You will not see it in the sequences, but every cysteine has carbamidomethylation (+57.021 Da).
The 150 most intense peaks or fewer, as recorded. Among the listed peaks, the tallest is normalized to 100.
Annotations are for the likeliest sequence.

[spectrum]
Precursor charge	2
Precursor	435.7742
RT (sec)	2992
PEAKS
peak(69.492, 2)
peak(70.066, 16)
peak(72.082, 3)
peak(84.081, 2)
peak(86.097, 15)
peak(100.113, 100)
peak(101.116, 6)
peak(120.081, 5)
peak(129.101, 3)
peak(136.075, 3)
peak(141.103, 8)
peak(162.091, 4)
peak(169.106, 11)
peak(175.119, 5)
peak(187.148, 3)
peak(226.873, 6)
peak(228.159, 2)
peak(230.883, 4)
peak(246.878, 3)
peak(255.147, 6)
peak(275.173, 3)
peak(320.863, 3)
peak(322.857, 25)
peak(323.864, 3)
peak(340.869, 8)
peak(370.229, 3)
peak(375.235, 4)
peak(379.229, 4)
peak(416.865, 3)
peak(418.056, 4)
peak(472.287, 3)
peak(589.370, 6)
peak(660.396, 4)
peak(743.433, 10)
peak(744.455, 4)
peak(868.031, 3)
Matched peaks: 175.119 y1 +R | 375.235 y3 +LS | 589.370 y5 +TI | 660.396 y6 +A | 379.229 y7^2+ +P | 370.229 y7-H2O^2+ | 70.066 immonium P | 86.097 immonium L/I
Sequence: IPATILSR
Confidence: secure
Theoretical neutral mass: 869.5335 Da
Precursor mass error: +0.5 ppm
Intensity explained: 19%
Protein: DNA-directed DNA polymerase (dnaX, A0A0H2UPM2)
Species: Streptococcus pneumoniae
Precursor neutral mass: 869.534 Da

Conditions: The sample was prepared from Streptococcus pneumoniae TIGR4. The sample: strain: TIGR4; material: purified 70S ribosome; genotype: wild type; extract: in-gel trypsin digest, three gel slices. Protease used: trypsin. Data were collected on Q Exactive HF.